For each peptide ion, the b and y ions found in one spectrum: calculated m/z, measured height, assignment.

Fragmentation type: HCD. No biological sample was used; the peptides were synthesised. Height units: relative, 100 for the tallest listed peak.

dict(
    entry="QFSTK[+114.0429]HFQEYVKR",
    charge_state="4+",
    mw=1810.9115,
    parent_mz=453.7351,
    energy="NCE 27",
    mass=[175.119, 201.645, 276.134, 283.176, 303.214, 347.698, 369.530, 402.282, 411.727, 422.209, 450.242, 483.925, 485.261, 495.743, 512.935, 546.607, 553.791, 561.958, 565.346, 674.860, 694.388, 725.383, 768.900, 822.447, 969.515],
    ab=[26, 6, 14, 45, 46, 3, 37, 59, 14, 4, 39, 31, 84, 3, 100, 4, 95, 40, 31, 15, 38, 14, 12, 14, 7],
    assignment=["y1", "y3(2+)", "b2", "y4(2+)", "y2", "y5(2+)", "y8(3+)", "y3", "y6(2+)", "b6(2+)", "y9(3+)", "y10(3+)", "y7(2+)", "b7(2+)", "y11(3+)", "b12(3+)", "y8(2+)", "y12(3+)", "y4", "y9(2+)", "y5", "y10(2+)", "y11(2+)", "y6", "y7"]
)

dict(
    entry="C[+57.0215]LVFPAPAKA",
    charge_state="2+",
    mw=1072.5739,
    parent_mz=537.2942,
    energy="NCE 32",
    mass=[218.150, 274.122, 277.668, 289.187, 351.203, 373.190, 386.240, 457.277, 520.259, 554.330, 617.312, 688.349, 701.398, 800.466, 856.439, 913.551],
    ab=[18, 100, 5, 4, 3, 67, 94, 12, 6, 87, 1, 4, 70, 51, 2, 6],
    assignment=["y2", "b2", "y6(2+)", "y3", "y7(2+)", "b3", "y4", "y5", "b4", "y6", "b5", "b6", "y7", "y8", "b8", "y9"]
)

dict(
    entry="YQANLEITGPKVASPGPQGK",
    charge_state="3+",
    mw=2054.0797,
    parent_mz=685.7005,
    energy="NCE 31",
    mass=[147.113, 204.134, 292.129, 363.166, 429.246, 486.267, 533.306, 561.817, 583.320, 590.293, 612.341, 668.883, 670.352, 733.404, 741.389, 789.946, 840.457, 846.968, 882.486, 946.515, 1065.605, 1122.627, 1223.674, 1336.758, 1465.801],
    ab=[3, 9, 49, 9, 8, 3, 2, 4, 29, 1, 11, 15, 10, 23, 8, 17, 5, 22, 100, 6, 7, 11, 12, 4, 1],
    assignment=["y1", "y2", "b2", "b3", "y4", "y5", "y11(2+)", "y12(2+)", "y6", "b5", "y13(2+)", "y14(2+)", "y7", "y15(2+)", "y8", "y16(2+)", "y9", "y17(2+)", "y18(2+)", "y19(2+)", "y11", "y12", "y13", "y14", "y15"]
)

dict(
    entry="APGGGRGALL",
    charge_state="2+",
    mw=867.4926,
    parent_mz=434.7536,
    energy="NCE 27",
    mass=[132.102, 169.097, 245.186, 369.206, 399.235, 553.284, 624.321, 643.389, 700.410, 737.405, 797.463],
    ab=[4, 6, 2, 3, 100, 1, 2, 5, 40, 3, 5],
    assignment=["y1", "b2", "y2", "b9(2+)", "y9(2+)", "b7", "b8", "y7", "y8", "b9", "y9"]
)

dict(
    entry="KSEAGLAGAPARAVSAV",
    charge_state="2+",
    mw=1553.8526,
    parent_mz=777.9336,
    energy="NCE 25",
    mass=[189.123, 216.134, 276.155, 345.177, 416.214, 473.235, 555.307, 586.320, 590.825, 602.362, 640.359, 657.357, 670.370, 673.399, 683.875, 713.886, 714.378, 719.394, 770.452, 785.415, 841.489, 898.510, 969.548, 1082.632, 1139.653, 1210.690, 1279.712, 1339.733, 1426.765],
    ab=[3, 9, 4, 15, 17, 11, 4, 49, 6, 4, 76, 57, 2, 2, 47, 12, 17, 68, 100, 54, 19, 89, 66, 12, 27, 15, 3, 5, 8],
    assignment=["y2", "b2", "y3", "b3", "b4", "b5", "b12(2+)", "b6", "b13(2+)", "y6", "b14(2+)", "b7", "y15(2+)", "y7", "b15(2+)", "y16(2+)", "b8", "b16(2+)", "y8", "b9", "y9", "y10", "y11", "y12", "y13", "y14", "b14", "y15", "y16"]
)

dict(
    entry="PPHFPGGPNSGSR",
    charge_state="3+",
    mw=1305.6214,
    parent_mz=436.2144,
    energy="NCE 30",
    mass=[175.119, 195.113, 203.606, 240.124, 262.151, 288.650, 309.154, 317.161, 319.172, 332.172, 337.664, 345.672, 394.198, 406.204, 414.702, 479.240, 520.247, 576.293, 617.300, 633.314, 674.322, 690.336, 731.343, 828.396, 901.432, 975.464],
    ab=[11, 2, 1, 3, 6, 1, 36, 14, 33, 15, 4, 14, 5, 71, 18, 61, 74, 2, 21, 14, 11, 100, 25, 13, 3, 3],
    assignment=["y1", "b2", "y4(2+)", "b4(2+)", "y2", "b5(2+)", "y6(2+)", "b6(2+)", "y3", "b3", "y7(2+)", "b7(2+)", "b8(2+)", "y4", "y9(2+)", "b4", "y5", "b5", "y6", "b6", "y7", "b7", "y8", "y9", "b9", "y10"]
)